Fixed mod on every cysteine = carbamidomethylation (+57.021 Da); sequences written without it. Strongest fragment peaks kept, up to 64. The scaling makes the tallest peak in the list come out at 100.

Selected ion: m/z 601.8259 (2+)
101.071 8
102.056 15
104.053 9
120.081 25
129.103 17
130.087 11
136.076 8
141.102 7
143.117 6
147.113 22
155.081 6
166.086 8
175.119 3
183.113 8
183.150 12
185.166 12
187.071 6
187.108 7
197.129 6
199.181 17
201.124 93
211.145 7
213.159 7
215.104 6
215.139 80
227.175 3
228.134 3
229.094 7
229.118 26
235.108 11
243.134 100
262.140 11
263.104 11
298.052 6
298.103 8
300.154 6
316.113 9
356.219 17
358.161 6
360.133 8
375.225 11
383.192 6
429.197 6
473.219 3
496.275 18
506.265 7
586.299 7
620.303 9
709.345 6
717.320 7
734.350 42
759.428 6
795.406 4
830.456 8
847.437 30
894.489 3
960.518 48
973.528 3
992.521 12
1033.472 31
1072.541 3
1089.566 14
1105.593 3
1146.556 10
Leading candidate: IQ(deam)LINNMLDK (99%)
Share of listed intensity explained: 64%
Protein: Phosphoglycerate kinase 1 (PGK1, P00558)
Residues the ladder does not order: none
Peak annotations:
  147.11 y1
  262.14 y2
  375.23 y3
  506.27 y4
  620.30 y5
  734.35 y6
  847.44 y7
  960.52 y8
  1089.57 y9
  243.13 b2
  356.22 b3
  129.10 y1-H2O
  130.09 y1-NH3
  717.32 y6-NH3
  1072.54 y9-NH3
  215.14 a2
  199.18 int(LI-CO)
  201.12 int(LD-CO)
  227.18 int(LI)
  228.13 int(IN)
  229.09 int(NN)
  229.12 int(LD)
  360.13 int(NNM)
  473.22 int(INNM)
  104.05 imm M

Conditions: Species: Homo sapiens. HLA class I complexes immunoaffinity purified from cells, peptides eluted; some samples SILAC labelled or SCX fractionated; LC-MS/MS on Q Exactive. Conditions of this sample: material: cells; extract: HLA class I bound peptides (immunoprecipitation); fraction: SCX fraction 1. Ions fragmented via HCD.